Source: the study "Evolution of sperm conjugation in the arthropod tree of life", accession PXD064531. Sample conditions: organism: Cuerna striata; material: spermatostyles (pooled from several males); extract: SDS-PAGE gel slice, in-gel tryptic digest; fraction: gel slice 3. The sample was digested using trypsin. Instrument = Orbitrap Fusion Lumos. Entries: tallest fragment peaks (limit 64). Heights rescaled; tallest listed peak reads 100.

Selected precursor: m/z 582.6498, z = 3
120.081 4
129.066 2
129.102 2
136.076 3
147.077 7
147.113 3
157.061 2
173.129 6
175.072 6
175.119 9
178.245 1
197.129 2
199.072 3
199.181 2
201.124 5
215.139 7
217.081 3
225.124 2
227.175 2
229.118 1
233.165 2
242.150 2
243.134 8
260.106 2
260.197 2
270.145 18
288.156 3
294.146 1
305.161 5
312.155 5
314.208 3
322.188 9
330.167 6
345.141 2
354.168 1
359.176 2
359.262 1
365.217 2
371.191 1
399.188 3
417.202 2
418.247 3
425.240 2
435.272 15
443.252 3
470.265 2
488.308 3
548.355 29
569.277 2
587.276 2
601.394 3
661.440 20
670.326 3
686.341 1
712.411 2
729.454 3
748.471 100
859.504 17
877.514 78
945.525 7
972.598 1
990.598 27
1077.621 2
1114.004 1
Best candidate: QMVIDTLSEQIEVLK (prob. 90%)
PTMs: none | Calculated mass: 1744.9281 Da | Precursor error: -0.3 ppm | Share of listed intensity explained: 7%
Peak labels:
129.102 y1-H2O
147.113 y1
260.106 b2
260.197 y2
359.176 b3
359.262 y3
488.308 y4
569.277 b5-H2O
587.276 b5
601.394 y5
670.326 b6-H2O
729.454 y6
945.525 y8
Likely co-fragmented peptide: SSLESLLIFR (2+, m/z 582.84): b2 175.072, y1 175.119, b3 288.156, y2 322.188, b4 417.202, y3 435.272, y4 548.355, y5 661.440, y6 748.471, y7 877.514, y8 990.598